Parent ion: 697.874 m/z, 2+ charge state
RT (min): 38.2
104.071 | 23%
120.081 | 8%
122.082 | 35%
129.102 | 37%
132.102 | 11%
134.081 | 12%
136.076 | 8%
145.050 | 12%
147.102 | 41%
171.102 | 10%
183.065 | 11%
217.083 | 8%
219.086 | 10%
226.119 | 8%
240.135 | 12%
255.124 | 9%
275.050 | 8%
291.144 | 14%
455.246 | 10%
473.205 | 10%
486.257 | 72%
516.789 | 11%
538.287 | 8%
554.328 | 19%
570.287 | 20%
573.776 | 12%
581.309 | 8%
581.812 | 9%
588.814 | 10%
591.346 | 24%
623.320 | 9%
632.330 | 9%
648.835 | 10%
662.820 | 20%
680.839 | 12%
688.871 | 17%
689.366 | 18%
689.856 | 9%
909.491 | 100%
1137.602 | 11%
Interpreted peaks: 132.102 (y1 +L), 909.491 (y9), 455.246 (y9++), 1137.602 (y11 +LD), 486.257 (b4), 516.789 (b9++), 588.814 (b11++ +GS), 632.330 (b12++ +S), 581.309 (y6-H2O), 240.135 (b2-H2O), 623.320 (b12-H2O++), 688.871 (precursor-H2O++), 689.366 (precursor-NH3++)
Peptide: KELDPRGVHGSSL 90%
PTMs: none | Elemental formula: C59H99N19O20 | Calculated mass: 1393.7314 Da | Share of listed intensity explained: 42% | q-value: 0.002 | Protein: SH3KBP1-binding protein 1 (SHKBP1, Q8TBC3) | Protein positions: 82-94 | Neutral mass: 1393.733 Da | Order not shown by the fragments: K1-E2, L3-D4, P5-H9, G10-S11

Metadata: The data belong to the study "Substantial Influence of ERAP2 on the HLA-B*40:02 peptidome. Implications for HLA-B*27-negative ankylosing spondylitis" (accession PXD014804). Derived from Homo sapiens. The sample: strain: HMy2.C1R transfected with HLA-B*40:02; material: B lymphoblastoid cells; extract: HLA class I-bound peptides (W6/32 immunoaffinity, acid elution). A protease was not used on the sample before the peptides were measured. The spectra come from Q Exactive, and fragmentation was by HCD.